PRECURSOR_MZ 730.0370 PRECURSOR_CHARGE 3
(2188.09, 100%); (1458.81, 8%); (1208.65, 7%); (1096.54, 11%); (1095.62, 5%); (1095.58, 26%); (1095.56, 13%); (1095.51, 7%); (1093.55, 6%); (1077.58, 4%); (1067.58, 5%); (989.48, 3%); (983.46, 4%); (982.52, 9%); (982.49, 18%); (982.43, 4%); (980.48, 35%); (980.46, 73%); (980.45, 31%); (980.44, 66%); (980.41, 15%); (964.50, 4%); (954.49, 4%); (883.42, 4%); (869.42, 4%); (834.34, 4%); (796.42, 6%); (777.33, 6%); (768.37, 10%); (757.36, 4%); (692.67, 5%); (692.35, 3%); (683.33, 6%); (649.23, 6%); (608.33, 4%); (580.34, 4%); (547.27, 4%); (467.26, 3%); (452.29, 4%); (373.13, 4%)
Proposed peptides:
1. IPQIQTDEGLIPDC(cam)EFKGK (90%)
Mods: carbamidomethylation on C14
Calculated monoisotopic mass: 2187.0882 Da
Precursor mass error: +0.5 ppm
Intensity explained: 51%
Backbone bonds with an ion: 8 of 18
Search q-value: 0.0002
Protein match: Multidrug resistance protein 2 (D915_007347, A0A4E0RJS6)
Species: Fasciola hepatica
Stretches of unproven order: I1-P2, Q3-I4, T6-D7, E8-G9, P12-D13, C14-K19
Peak identities: {"768.37": "y6+", "980.45": "y8+ +PD", "1093.55": "y9+ +I", "547.27": "y9++", "989.48": "y17++", "452.29": "b4+", "580.34": "b5+ +Q", "796.42": "b7+ +TD", "982.49": "b9+ +EG", "1095.56": "b10+ +L", "1208.65": "b11+ +I", "980.48": "y17-H2O++", "954.49": "a9+", "1067.58": "a10+", "2188.09": "prec+", "467.26": "internal PQIQ", "649.23": "internal PDC(cam)EF", "683.33": "internal PQIQTD", "777.33": "internal PDC(cam)EFK"}

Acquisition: The specimen is from Fasciola hepatica. Experimental condition: material: extracellular vesicles from excretory-secretory products; time: adult stage, 5 h culture; extract: gravity flow dialysis isolation. The enzyme used for digestion was trypsin.